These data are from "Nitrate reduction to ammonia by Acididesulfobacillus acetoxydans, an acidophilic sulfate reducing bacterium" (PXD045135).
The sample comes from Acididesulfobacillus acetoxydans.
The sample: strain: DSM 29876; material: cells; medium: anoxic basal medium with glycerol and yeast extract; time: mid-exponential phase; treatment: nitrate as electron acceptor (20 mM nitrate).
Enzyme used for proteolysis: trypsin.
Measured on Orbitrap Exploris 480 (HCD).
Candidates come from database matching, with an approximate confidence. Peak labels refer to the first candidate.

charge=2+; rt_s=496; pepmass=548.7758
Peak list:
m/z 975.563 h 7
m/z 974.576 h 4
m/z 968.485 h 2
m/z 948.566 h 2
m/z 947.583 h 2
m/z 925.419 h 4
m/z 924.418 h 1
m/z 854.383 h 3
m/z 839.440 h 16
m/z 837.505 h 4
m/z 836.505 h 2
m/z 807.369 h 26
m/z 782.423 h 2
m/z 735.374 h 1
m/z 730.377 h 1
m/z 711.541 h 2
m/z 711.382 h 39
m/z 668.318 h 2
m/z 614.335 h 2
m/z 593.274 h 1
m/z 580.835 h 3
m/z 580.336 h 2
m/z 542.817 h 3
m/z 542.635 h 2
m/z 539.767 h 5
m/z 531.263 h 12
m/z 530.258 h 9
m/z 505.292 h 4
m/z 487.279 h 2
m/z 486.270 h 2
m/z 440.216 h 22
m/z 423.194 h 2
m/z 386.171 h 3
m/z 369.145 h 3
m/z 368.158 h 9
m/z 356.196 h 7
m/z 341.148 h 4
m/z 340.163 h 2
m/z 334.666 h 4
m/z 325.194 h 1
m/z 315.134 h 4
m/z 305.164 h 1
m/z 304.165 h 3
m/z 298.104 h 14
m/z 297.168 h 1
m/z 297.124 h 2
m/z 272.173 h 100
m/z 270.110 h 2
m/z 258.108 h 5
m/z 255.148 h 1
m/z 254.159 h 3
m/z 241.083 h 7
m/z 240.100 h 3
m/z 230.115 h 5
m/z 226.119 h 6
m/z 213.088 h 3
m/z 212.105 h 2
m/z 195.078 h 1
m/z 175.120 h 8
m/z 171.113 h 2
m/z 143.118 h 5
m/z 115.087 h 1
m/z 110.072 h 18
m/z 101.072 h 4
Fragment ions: 175.12 is y1, 272.17 is y2, 486.27 is y4, 614.34 is y5, 711.38 is y6, 356.20 is y6²⁺, 782.42 is y7, 839.44 is y8, 968.49 is y9, 258.11 is b2, 315.13 is b3, 386.17 is b4, 255.15 is y2-NH3, 240.10 is b2-H2O, 241.08 is b2-NH3, 297.12 is b3-H2O, 298.10 is b3-NH3, 368.16 is b4-H2O, 369.15 is b4-NH3, 593.27 is b6-H2O, 807.37 is b8-H2O, 101.07 is a1, 230.12 is a2, 539.77 is precursor-H2O²⁺, 213.09 is internal DP, 226.12 is internal PQ, 440.22 is internal PQVD
Sequence: QEGAPQVDPR
Confidence: 99%
Other candidates: none close
Modified residues: none
Formula: C45H73N15O17
Error: +5.6 ppm
Share of listed intensity explained: 70%
Bonds covered: 8 of 9
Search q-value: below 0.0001
Neutral mass: 1095.537 Da
Residues the ladder does not order: V7-D8